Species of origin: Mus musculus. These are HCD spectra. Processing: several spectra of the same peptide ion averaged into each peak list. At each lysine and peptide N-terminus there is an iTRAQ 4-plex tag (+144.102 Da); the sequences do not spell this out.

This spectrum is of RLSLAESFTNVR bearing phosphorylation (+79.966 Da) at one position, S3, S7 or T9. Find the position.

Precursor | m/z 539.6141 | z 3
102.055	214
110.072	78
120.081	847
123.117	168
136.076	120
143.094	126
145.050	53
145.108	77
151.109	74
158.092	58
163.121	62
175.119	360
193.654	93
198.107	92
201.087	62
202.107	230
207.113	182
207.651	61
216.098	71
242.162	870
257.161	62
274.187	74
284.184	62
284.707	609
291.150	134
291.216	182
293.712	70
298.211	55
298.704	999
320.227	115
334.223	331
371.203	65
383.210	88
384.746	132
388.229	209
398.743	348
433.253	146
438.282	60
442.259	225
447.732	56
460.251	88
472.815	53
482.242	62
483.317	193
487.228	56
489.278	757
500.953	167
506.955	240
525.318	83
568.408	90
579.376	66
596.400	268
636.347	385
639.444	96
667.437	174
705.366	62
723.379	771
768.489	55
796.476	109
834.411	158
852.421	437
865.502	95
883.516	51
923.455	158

Ion(s) y(6) at 723.379, y(7) at 852.421 and y(8) at 923.455: match for S3, no match for S7. Looking at y(4) at 489.278, y(6) at 723.379 and y(7) at 852.421, the match is with S3, not with T9. The modification resides on S3; written in full, RLS(+79.97)LAESFTNVR.

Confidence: 99%
Peak identities: y(1) +R = 175.119 | y(2) +V = 274.187 | y(3) +N = 388.229 | y(4) +T = 489.278 | y(5) +F = 636.347 | y(6) +S = 723.379 | y(7) +E = 852.421 | y(8) +A = 923.455 | b(1)²⁺ +R = 151.109 | b(2)²⁺ +L = 207.651 | b(3)²⁺ +S(+79.97) = 291.150 | b(5)²⁺ +LA = 383.210 | b(6)²⁺ +E = 447.732 | y(1)-NH3 = 158.092 | y(2)-NH3 = 257.161 | y(3)-NH3 = 371.203 | y(6)-H2O = 705.366 | y(7)-H2O = 834.411 | b(3)-H3PO4 = 483.317 | b(3)-H3PO4²⁺ = 242.162 | b(4)-H3PO4 = 596.400 | b(4)-H3PO4²⁺ = 298.704 | b(5)-H3PO4 = 667.437 | b(5)-H3PO4²⁺ = 334.223 | b(6)-H3PO4 = 796.476 | b(6)-H3PO4²⁺ = 398.743 | b(7)-H3PO4 = 883.516 | b(7)-H3PO4²⁺ = 442.259 | b(7)-H2O²⁺ = 482.242 | p-H3PO4³⁺ = 506.955 | internal-AE = 201.087 | internal-TN = 216.098 | imm. E = 102.055 | imm. F = 120.081 | whole tag = 145.108